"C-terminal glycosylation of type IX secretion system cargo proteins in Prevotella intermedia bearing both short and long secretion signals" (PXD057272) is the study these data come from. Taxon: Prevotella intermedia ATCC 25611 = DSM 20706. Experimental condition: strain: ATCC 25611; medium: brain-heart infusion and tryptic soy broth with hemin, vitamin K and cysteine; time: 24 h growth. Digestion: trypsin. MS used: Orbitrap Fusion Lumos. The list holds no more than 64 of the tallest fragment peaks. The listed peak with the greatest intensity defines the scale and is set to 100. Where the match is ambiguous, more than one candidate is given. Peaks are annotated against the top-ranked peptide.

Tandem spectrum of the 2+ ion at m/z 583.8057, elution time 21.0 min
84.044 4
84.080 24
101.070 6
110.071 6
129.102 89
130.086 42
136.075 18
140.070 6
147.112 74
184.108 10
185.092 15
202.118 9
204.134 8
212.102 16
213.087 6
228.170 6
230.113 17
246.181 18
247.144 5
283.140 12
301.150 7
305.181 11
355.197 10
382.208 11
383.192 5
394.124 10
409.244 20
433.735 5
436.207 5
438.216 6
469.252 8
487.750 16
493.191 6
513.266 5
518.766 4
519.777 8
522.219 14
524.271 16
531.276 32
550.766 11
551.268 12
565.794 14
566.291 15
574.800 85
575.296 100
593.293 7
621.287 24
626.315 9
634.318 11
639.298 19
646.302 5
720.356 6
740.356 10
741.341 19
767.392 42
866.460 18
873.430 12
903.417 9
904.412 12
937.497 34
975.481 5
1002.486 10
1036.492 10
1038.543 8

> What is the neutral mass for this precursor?
1165.597 Da = 2 × (m/z − 1.00728).

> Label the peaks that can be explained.
84.044 [immonium Q-NH3]; 84.080 [immonium K-NH3]; 101.070 [a(1)]; 129.102 [y(1)-H2O]; 130.086 [y(1)-NH3]; 136.075 [immonium Y]; 147.112 [y(1)]; 202.118 [a(2)]; 212.102 [b(2)-H2O]; 213.087 [b(2)-NH3]; 228.170 [y(2)-H2O]; 230.113 [b(2)]; 246.181 [y(2)]; 283.140 [b(3)-H2O]; 301.150 [b(3)]; 382.208 [b(4)-H2O]; 383.192 [b(4)-NH3]; 394.124 [int DDY]; 409.244 [y(3)]; 433.735 [y(7)(2+)]; 469.252 [y(8)(2+)]; 493.191 [int DDYV]; 519.777 [y(9)(2+)]; 522.219 [int KDDY]; 524.271 [y(4)]; 574.800 [precursor-H2O(2+)]; 575.296 [precursor-NH3(2+)]; 621.287 [y(5)-H2O]; 626.315 [b(6)-NH3]; 639.298 [y(5)]; 740.356 [b(7)-H2O]; 741.341 [b(7)-NH3]; 767.392 [y(6)]; 866.460 [y(7)]; 903.417 [b(8)-H2O]; 937.497 [y(8)]; 1002.486 [b(9)-H2O]; 1038.543 [y(9)]

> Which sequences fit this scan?
* QTAVKDDYVK (99%)
Further peaks fit a co-eluting peptide: KYAGVDPETGK, 2+, precursor 582.80. Ions: 204.134 [y(2)]; 305.181 [y(3)]; 531.276 [y(5)]; 634.318 [b(6)]; 646.302 [y(6)]; 873.430 [y(9)]; 1036.492 [y(10)]